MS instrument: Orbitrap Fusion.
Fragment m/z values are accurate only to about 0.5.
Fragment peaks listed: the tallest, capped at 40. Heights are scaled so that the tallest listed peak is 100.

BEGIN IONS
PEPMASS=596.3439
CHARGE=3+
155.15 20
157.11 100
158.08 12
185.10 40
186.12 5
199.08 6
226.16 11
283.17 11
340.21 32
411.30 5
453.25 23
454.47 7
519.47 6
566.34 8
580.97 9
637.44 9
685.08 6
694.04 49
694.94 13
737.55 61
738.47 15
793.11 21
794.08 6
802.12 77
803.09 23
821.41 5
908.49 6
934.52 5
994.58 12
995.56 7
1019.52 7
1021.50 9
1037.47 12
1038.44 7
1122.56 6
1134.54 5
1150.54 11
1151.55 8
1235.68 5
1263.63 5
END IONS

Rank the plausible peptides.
{"ALESPER(+10)PFLAILGGAK(+8)": "99%"}

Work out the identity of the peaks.
155.15 y1
157.11 a2
185.10 b2
226.16 y2
283.17 y3
340.21 y4
453.25 y5
519.47 b9++
566.34 y6
580.97 y11++
637.44 y7
685.08 y13-H2O++
694.04 y13++
737.55 y14++
793.11 y15-H2O++
802.12 y15++
994.58 y10
995.56 y10 iso1
1019.52 b9-H2O
1037.47 b9
1038.44 b9 iso1
1150.54 b10
1151.55 b10 iso1

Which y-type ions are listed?
y1, y2, y3, y4, y5, y6, y7, y10, y11, y13, y14 and y15.